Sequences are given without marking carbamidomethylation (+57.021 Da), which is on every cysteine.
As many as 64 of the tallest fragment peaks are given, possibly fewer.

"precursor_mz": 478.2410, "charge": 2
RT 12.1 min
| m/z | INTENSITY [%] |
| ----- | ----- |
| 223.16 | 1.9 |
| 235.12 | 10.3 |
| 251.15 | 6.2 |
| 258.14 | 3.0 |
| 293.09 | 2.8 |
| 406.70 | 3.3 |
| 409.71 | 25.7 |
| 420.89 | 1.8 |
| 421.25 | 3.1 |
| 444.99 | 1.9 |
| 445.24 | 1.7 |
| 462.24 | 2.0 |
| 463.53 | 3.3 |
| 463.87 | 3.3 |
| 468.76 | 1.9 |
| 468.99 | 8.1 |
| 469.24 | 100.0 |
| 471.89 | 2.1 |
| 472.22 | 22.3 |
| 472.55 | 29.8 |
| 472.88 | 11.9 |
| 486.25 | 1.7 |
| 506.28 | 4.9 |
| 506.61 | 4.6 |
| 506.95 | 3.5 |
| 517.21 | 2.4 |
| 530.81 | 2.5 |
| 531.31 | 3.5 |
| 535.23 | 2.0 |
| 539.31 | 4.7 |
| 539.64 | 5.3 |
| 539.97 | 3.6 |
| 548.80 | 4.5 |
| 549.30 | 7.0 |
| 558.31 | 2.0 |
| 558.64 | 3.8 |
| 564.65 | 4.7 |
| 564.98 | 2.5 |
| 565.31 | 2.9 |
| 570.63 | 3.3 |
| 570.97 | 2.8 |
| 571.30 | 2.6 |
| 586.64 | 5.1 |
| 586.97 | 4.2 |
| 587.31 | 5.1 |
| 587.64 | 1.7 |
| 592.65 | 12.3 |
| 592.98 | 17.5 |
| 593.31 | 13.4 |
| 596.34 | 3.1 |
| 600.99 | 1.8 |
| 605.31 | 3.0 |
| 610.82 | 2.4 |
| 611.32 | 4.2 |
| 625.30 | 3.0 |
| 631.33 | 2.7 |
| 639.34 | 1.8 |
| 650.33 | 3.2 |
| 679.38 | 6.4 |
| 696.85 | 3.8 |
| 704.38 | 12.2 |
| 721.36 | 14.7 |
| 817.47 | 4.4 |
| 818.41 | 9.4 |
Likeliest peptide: HPANDFVR [90%]
PTMs: none
Formula: C42H62N14O12
Monoisotopic mass: 954.4672 Da
Error: +0.3 ppm
Share of listed intensity explained: 37%
Backbone bonds with an ion: 4 of 7
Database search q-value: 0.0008
Observed mass: 954.467 Da
Order not shown by the fragments: N4-D5, F6-R8
Peak identities:
- b2, 235.12
- y7++, 409.71
- y3, 421.25
- parent-H2O++, 469.24
- b5-H2O, 517.21
- b5, 535.23
- y5, 650.33
- y6, 721.36
- y7, 818.41

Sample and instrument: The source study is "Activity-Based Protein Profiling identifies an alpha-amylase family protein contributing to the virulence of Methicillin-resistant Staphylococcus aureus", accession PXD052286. Source organism: Staphylococcus aureus. Recorded for this sample: strain: USA300 JE2; material: cells; medium: tryptic soy agar with 100 mM MgCl2; time: 24 h growth; extract: streptavidin enrichment of probe-labelled proteins. Protein cleavage by trypsin. Mass spectrometer LTQ Orbitrap, fragmentation CID.